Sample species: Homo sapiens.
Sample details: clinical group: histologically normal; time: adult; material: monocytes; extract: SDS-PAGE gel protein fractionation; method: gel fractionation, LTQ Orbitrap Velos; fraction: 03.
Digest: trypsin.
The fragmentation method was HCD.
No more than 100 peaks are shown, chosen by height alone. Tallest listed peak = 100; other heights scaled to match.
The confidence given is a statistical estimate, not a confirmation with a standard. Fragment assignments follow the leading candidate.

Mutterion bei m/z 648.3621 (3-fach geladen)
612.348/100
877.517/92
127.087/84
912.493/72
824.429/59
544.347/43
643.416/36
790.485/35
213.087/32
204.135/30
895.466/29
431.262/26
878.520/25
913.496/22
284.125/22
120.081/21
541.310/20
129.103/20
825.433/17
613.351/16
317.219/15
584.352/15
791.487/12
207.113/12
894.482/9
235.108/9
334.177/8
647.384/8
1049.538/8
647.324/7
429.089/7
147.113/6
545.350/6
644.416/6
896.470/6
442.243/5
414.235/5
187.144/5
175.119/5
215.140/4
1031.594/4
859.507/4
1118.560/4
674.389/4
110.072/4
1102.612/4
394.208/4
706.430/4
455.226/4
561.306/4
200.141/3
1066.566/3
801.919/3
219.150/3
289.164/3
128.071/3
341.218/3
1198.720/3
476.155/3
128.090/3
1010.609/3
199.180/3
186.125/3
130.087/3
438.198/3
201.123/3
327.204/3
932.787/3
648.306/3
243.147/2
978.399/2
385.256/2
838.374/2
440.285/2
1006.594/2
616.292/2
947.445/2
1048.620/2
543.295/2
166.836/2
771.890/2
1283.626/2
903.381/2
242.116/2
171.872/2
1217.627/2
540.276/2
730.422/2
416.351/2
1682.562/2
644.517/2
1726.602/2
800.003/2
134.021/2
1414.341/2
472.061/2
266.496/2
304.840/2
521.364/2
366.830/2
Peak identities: 612.348 b6, 877.517 y8, 824.429 b8, 544.347 y5, 643.416 y6, 790.485 y7, 213.087 internal PD, 204.135 y2, 895.466 b9, 431.262 y4, 878.520 y8 iso1, 284.125 internal APD, 120.081 b2-NH3++, 541.310 b5, 129.103 y1-H2O, 825.433 b8 iso1, 613.351 b6 iso1, 317.219 y3, 584.352 a6, 791.487 y7 iso1, 207.113 internal SF-CO, 235.108 internal SF, 334.177 internal SFV, 1049.538 b10-NH3, 147.113 y1, 545.350 y5 iso1, 644.416 y6 iso1, 896.470 b9 iso1, 442.243 b4, 414.235 y4-NH3, 1031.594 y9-NH3, 859.507 y8-H2O, 455.226 internal PDAK[Carbamyl], 1066.566 b10, 341.218 internal LNL, 186.125 y2-H2O, 130.087 y1-NH3, 327.204 internal VLN, 243.147 internal AK[Carbamyl], 440.285 internal VLNL, 1048.620 y9
Interpretation: VRGEVAPDAK[Carbamyl]SFVLNLGK, secure
Chemical formula: C86H143N25O26 | Calculated monoisotopic mass: 1942.0636 Da | Precursor error: +0.4 ppm | Matched intensity: 69% | Backbone bonds with an ion: 13 of 17 | From protein: Galectin-1 (LGALS1, P09382) | Protein positions: 20-37 | Organism: Homo sapiens | Measured neutral mass: 1942.064 Da